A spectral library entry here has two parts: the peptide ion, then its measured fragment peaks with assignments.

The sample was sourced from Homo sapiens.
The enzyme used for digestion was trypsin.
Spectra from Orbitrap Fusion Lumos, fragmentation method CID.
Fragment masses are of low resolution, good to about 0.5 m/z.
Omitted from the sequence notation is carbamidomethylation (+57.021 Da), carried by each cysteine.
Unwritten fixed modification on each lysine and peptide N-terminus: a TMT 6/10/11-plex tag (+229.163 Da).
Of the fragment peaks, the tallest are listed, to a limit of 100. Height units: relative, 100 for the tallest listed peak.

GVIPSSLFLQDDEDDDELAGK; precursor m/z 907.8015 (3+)
287.25 4 b1
358.58 4
376.49 8 y1
386.38 10 b2
432.76 5
433.42 37 y2
434.48 9 y2 13C
499.63 52 b3
504.38 31 y3
505.42 10 y3 13C
515.99 7
572.60 4
617.48 18 y4
645.52 5
758.20 4
760.05 5
779.73 5
780.71 7
831.66 5
853.88 7
854.51 8
858.65 23
859.76 4
863.12 5
869.47 5
875.78 21
876.80 5
878.47 9
882.53 16
883.59 19 b7
884.82 8
885.88 7
888.38 4
889.79 5
890.52 11
891.57 10
895.56 7
896.79 17
897.89 6
898.83 5
899.58 4
931.06 6 b15 2+
940.25 4
949.96 4
961.57 4
963.94 5
969.30 4
974.08 4
976.76 5
978.08 4
989.59 6
990.51 5
991.29 6
992.47 13
993.63 6
997.38 5
1007.95 4
1030.45 12 b8
1031.74 8
1033.80 6
1035.19 4
1037.20 4
1038.20 9
1052.67 4
1053.60 9
1066.33 5
1073.14 5
1075.52 4
1081.76 4
1091.45 4 y8
1094.83 7
1100.97 9
1105.61 5
1109.50 19 b18 2+
1110.31 17
1111.03 12
1112.02 5
1117.88 4
1133.08 8
1136.05 5
1138.37 12
1139.06 6
1139.70 5
1143.46 7
1145.18 100 b19 2+
1173.30 4
1174.17 7
1176.19 4
1182.83 10
1220.58 4 y9
1259.25 4
1271.59 5
1272.53 5
1296.75 4
1606.44 9
1607.51 8
1719.41 5
1720.39 6
1790.43 7
1791.54 10
Confidence: firm, 99%